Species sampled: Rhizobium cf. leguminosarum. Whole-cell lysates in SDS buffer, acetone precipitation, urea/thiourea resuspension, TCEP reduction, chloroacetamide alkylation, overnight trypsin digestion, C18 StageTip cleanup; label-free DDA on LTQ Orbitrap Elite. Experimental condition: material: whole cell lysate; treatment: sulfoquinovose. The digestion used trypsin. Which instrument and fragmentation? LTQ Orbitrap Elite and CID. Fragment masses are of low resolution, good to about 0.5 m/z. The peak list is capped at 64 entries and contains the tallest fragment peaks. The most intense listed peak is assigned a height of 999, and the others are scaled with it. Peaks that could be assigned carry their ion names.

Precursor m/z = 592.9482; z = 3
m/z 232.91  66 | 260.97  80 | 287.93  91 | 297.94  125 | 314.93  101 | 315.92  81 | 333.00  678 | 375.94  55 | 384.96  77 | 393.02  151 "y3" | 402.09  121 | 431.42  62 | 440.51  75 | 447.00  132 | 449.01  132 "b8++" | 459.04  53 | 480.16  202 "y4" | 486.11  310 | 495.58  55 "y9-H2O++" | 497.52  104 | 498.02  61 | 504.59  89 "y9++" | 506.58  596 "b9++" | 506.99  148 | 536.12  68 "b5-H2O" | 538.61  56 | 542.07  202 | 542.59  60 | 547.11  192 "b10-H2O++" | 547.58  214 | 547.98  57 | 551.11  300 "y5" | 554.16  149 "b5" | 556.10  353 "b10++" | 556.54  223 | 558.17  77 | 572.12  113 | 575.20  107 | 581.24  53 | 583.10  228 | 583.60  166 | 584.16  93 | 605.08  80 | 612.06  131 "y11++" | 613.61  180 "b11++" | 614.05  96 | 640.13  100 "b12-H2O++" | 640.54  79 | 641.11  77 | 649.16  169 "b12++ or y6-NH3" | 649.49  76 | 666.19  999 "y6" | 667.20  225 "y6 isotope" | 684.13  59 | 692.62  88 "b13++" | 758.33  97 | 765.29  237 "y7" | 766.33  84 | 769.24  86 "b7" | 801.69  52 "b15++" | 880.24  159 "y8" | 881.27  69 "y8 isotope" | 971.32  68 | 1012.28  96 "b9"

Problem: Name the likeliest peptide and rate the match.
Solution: VHMSVSQQDVDASFAR
Certainty: very high, 99%

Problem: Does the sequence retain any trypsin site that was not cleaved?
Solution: Missed cleavages: none.

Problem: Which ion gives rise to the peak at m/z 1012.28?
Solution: The signal at m/z 1012.28 corresponds to b9, namely the first 9 residues (VHMSVSQQD), charge 1+.